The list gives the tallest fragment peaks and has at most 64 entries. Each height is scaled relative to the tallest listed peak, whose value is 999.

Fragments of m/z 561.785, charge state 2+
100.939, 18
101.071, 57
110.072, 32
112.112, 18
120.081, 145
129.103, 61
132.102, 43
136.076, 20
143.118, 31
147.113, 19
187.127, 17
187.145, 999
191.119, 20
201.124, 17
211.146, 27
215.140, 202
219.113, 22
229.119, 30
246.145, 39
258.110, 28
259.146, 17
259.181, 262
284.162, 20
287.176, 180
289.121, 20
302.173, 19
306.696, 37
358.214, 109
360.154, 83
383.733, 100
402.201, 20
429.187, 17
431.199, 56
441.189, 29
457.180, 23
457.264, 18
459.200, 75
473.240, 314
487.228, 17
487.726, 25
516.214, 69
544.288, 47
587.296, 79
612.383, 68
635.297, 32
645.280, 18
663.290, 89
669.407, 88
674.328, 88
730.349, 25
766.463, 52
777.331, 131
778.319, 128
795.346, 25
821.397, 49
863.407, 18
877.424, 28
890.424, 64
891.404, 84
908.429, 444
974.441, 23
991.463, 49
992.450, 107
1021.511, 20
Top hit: TLSFSHGFNI
Posterior probability: 0.99
Modifications: none
Monoisotopic mass: 1121.5506 Da
Explained intensity: 52%
Cleavages seen: 8 of 9
From protein: Ketol-acid reductoisomerase (NADP(+)) (ilvC, Q6LZH4)
Location: 102-111
Taxon: Methanococcus maripaludis
Cleavage: one end was not made by the enzyme
Order not fixed by the main ion series: H6-G7
Fragment ions: imm H 110.072 | imm F 120.081 | y1+ 132.102 | a2+ 187.145 | internal LS 201.124 | b2+ 215.140 | y2-NH3+ 229.119 | y2+ 246.145 | b3-H2O+ 284.162 | b3+ 302.173 | y7-H2O++ 402.201 | internal FSHG 429.187 | internal SFSH 459.200 | b9-H2O++ 487.228 | b9-NH3++ 487.726 | y5+ 587.296 | y6+ 674.328 | b7+ 730.349 | y7+ 821.397 | b8+ 877.424 | y8-H2O+ 890.424 | y8-NH3+ 891.404 | y8+ 908.429 | b9-NH3+ 974.441 | b9+ 991.463 | y9+ 1021.511

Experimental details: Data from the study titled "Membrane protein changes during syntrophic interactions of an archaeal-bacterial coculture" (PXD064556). Species in the dataset: Nitratidesulfovibrio vulgaris str. Hildenborough and Methanococcus maripaludis S2. The sample: treatment: monoculture; material: whole cells; medium: CCMA medium, anaerobic, 37 °C; time: stationary phase. The proteins were cleaved with trypsin. Fragmentation by HCD; spectra measured on Orbitrap Exploris 480.